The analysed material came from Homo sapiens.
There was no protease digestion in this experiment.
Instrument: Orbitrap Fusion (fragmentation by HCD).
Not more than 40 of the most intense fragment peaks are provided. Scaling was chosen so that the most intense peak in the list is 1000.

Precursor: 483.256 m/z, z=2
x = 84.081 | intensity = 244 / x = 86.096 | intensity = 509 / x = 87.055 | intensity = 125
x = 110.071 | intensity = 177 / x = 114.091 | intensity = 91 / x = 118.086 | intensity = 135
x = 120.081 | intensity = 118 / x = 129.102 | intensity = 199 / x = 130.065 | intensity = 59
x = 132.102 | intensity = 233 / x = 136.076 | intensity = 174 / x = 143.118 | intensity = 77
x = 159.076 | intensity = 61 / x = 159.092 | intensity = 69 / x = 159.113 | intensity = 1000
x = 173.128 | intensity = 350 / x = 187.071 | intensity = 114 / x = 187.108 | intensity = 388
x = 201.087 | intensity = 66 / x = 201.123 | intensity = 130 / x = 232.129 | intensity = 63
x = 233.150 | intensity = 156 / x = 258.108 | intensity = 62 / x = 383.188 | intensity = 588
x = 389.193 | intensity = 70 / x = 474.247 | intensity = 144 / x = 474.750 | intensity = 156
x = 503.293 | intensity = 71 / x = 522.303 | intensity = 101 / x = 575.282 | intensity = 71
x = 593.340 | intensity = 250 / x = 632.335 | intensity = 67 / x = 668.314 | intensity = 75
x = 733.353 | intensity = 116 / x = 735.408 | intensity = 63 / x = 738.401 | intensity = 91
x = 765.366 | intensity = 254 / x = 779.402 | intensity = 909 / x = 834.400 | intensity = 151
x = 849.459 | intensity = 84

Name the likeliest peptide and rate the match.
1) SVGEAFRTV: near certain, 98%

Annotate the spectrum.
118.086 = y1; 120.081 = immonium F; 159.076 = int(GE-CO); 159.113 = a2; 187.071 = int(GE); 187.108 = b2; 201.087 = int(EA); 201.123 = y2-H2O; 258.108 = int(GEA); 474.247 = prec-H2O^2; 474.750 = prec-H2O^2 13C; 522.303 = y4; 593.340 = y5; 779.402 = y7

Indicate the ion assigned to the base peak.
What appears at m/z 159.113 is a2, namely the first 2 residues (SV), charge 1+, minus CO.

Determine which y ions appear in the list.
y1, y4, y5 and y7.

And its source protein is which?
Limbin (EVC2, Q86UK5), residues 692 to 700.